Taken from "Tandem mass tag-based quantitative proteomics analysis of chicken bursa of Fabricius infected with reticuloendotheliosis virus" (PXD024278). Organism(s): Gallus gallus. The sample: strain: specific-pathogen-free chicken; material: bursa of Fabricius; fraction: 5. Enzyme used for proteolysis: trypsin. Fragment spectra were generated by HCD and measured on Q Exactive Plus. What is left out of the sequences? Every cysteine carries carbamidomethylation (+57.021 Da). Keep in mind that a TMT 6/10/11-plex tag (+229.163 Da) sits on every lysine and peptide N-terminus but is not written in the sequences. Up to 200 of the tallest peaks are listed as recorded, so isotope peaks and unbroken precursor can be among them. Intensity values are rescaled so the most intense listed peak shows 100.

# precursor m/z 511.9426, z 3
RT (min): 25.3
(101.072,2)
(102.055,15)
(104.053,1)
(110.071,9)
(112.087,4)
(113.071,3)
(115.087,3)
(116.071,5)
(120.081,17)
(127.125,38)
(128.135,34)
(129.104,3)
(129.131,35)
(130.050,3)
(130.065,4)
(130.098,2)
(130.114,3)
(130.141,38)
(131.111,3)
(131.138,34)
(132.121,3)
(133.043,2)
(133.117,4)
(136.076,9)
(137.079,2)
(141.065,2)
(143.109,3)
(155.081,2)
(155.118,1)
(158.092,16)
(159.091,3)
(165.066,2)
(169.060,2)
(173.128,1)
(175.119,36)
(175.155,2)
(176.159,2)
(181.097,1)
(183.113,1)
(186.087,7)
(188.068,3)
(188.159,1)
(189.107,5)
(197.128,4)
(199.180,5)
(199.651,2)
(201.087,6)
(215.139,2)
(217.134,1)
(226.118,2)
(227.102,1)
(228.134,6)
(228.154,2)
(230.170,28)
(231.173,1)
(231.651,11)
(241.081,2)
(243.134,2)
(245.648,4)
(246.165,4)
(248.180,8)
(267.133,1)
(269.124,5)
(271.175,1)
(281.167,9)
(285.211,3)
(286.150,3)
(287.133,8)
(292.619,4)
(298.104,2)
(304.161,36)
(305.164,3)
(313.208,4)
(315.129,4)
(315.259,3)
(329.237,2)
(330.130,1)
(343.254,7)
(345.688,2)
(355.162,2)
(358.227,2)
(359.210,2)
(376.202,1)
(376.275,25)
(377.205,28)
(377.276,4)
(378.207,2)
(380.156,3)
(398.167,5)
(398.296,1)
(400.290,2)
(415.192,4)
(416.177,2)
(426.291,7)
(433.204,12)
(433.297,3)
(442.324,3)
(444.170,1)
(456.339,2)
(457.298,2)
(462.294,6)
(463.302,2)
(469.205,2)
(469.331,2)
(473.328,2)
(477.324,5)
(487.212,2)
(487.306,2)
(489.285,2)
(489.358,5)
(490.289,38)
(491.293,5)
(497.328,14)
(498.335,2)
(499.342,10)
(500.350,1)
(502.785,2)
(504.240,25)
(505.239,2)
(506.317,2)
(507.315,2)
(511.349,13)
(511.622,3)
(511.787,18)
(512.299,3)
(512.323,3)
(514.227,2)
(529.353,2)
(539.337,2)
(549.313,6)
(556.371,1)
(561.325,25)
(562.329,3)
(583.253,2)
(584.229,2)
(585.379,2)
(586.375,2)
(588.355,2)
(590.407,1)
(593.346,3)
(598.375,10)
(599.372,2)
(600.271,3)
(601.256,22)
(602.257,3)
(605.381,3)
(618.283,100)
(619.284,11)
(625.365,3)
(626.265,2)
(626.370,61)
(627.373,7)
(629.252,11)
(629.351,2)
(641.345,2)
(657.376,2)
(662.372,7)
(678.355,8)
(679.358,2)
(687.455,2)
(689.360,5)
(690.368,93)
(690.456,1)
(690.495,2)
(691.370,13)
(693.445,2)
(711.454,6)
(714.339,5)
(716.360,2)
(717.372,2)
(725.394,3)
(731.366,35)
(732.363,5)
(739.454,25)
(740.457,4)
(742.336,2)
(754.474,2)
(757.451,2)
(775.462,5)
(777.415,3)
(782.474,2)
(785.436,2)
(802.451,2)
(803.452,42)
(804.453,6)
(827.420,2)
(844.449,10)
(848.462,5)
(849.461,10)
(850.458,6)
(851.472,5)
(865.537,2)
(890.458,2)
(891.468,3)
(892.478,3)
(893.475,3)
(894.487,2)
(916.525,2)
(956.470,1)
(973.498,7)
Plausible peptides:
1) M[Oxidation]LAELINAEER - very strong, 99%
Mods: oxidation on M1
Precursor mass error: -0.8 ppm
Matched intensity: 68%
From protein: DNA mismatch repair protein Msh6 (MSH6, E1BYJ2)
Protein positions: 991-1001
Species: Gallus gallus
Observed mass: 1532.806 Da
Order taken from the database: none
Matched peaks:
E immonium 102.055
M immonium 104.053
R-NH3 immonium 112.087
tag reporter 127.125
tag reporter 128.135
tag reporter 129.131
tag reporter 130.141
tag reporter 131.138
y1-NH3 158.092
y1 175.119
NA internal 186.087
AE internal 201.087
EL-CO internal 215.139
IN internal 228.134
whole tag 230.170
whole tag 13C 231.173
EL internal 243.134
y2-H2O 286.150
y2-NH3 287.133
y2 304.161
y2 13C 305.164
NAE internal 315.129
AEE internal 330.130
b1 377.205
b1 13C 378.207
y3-H2O 415.192
y3-NH3 416.177
b2-CH4SO 426.291
y3 433.204
NAEE internal 444.170
a2 462.294
a2 13C 463.302
y4-NH3 487.212
b2 490.289
b2 13C 491.293
b3-CH4SO 497.328
b3-CH4SO 13C 498.335
y4 504.240
y4 13C 505.239
b3 561.325
b3 13C 562.329
y5-H2O 600.271
y5-NH3 601.256
y5-NH3 13C 602.257
y5 618.283
y5 13C 619.284
b4-CH4SO 626.370
b4-CH4SO 13C 627.373
a4 662.372
b4 690.368
b4 13C 691.370
y6-NH3 714.339
y6 731.366
y6 13C 732.363
b5-CH4SO 739.454
b5-CH4SO 13C 740.457
a5 775.462
b5-H2O 785.436
b5 803.452
b5 13C 804.453
y7-NH3 827.420
y7 844.449
y8-NH3 956.470
y8 973.498